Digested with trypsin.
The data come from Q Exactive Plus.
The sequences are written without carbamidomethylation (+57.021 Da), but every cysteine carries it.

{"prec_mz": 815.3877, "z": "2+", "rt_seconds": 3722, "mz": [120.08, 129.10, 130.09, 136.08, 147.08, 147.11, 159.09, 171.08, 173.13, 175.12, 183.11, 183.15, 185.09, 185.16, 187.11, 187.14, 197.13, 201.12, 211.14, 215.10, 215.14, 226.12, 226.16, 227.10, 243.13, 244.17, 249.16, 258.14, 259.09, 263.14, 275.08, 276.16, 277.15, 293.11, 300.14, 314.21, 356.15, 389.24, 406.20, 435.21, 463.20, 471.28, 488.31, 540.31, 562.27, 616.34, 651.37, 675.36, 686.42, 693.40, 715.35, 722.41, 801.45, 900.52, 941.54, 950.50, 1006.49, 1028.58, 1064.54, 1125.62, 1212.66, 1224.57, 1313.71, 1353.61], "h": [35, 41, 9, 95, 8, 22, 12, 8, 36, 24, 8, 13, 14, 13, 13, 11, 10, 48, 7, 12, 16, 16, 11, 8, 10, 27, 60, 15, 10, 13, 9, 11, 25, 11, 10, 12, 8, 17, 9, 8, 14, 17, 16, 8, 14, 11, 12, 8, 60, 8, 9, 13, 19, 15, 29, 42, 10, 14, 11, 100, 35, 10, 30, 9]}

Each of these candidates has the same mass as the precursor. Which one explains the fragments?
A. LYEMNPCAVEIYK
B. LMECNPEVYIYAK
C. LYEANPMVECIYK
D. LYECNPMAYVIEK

Option D.

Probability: 0.99
Peak annotations:
y1-H2O+	129.10
y1-NH3+	130.09
immonium Y	136.08
y1+	147.11
a2+	249.16
y2-H2O+	258.14
y2+	276.16
b2+	277.15
PMA internal	300.14
y3+	389.24
b3+	406.20
PMAY internal	463.20
y4-NH3+	471.28
y4+	488.31
PMAYV internal	562.27
y5+	651.37
PMAYVI internal	675.36
y6+	722.41
y8+	950.50
y9+	1064.54
y10+	1224.57
y11+	1353.61